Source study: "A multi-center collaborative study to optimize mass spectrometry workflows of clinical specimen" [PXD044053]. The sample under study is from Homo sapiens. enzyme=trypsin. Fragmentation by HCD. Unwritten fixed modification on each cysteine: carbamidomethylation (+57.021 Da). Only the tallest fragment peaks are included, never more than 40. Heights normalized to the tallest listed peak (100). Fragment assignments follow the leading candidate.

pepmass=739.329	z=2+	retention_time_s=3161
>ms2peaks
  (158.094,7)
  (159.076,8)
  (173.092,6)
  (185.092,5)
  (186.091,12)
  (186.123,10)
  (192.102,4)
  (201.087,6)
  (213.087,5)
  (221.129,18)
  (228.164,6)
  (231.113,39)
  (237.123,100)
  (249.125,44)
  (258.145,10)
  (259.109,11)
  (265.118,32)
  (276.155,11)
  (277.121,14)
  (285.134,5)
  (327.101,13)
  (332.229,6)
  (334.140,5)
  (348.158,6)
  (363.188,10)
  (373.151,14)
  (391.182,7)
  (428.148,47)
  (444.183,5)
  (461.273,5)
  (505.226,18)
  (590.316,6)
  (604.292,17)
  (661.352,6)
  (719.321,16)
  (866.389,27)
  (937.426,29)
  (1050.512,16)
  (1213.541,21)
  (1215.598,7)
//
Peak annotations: 276.16 [y2+ +EK] | 391.18 [y3+ +D] | 505.23 [y4+ +N] | 604.29 [y5+ +V] | 719.32 [y6+ +D] | 866.39 [y7+ +F] | 937.43 [y8+ +A] | 1050.51 [y9+ +L] | 1213.54 [y10+ +M[+31.9898]] | 265.12 [b2+ +TY] | 428.15 [b3+ +M[+31.9898]] | 258.15 [y2-H2O+] | 237.12 [a2+] | 249.13 [internal-M[+31.9898]L-CO] | 277.12 [internal-M[+31.9898]L] | 327.10 [internal-YM[+31.9898]] | 334.14 [internal-AFD] | 348.16 [internal-M[+31.9898]LA]
Possible identities:
#1 TYM[+31.9898]LAFDVNDEK, 0.90
Modifications: dioxidation on M3
Formula: C64H96N14O24S
Calculated mass: 1476.6443 Da
Matched intensity: 68%
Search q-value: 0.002
Taxon: Homo sapiens
Order not shown by the fragments: T1-Y2, E11-K12